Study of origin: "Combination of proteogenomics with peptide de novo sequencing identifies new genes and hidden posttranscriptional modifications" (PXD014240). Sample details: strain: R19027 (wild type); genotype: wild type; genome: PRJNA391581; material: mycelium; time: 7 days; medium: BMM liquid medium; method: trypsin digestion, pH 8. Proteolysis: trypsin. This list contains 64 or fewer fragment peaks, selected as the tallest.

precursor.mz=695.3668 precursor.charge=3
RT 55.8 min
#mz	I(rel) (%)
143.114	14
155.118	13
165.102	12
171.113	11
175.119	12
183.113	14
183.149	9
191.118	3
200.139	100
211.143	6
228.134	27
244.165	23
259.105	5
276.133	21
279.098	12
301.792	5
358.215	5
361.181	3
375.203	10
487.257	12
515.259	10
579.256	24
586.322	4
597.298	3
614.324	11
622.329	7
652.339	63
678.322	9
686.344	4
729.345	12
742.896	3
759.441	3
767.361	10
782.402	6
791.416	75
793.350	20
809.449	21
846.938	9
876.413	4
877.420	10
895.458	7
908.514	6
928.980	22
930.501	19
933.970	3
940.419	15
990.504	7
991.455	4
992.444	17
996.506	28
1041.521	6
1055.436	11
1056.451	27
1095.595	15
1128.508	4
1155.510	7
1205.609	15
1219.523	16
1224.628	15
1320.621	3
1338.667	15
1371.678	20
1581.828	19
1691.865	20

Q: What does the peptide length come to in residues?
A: It has 18 residues.

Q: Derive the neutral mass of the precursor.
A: That works out to 2083.079 Da: (m/z − 1.00728) × 3.

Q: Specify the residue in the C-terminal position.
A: K (lysine).

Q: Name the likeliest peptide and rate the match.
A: NIFQPLFEVTKDPSSHPK (prob. 99%)

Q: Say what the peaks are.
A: 183.15 int PL-CO, 191.12 y3 2+, 200.14 a2, 211.14 int PL, 228.13 b2, 244.17 y2, 276.13 int FQ, 358.22 int PLF, 375.20 b3, 487.26 int PLFE, 586.32 int PLFEV, 652.34 y6, 686.34 y12 2+, 742.90 y13 2+, 767.36 y7, 782.40 y14-H2O 2+, 791.42 y14 2+, 846.94 y15-NH3 2+, 895.46 y8, 928.98 y16 2+, 996.51 y9, 1095.60 y10, 1224.63 y11, 1371.68 y12, 1581.83 y14, 1691.87 y15-H2O

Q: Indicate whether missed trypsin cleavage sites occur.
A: Yes: after K11 (1 in all).

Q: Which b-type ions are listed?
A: b2 and b3.

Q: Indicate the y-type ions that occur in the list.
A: y2, y3, y6, y7, y8, y9, y10, y11, y12, y13, y14 and y16.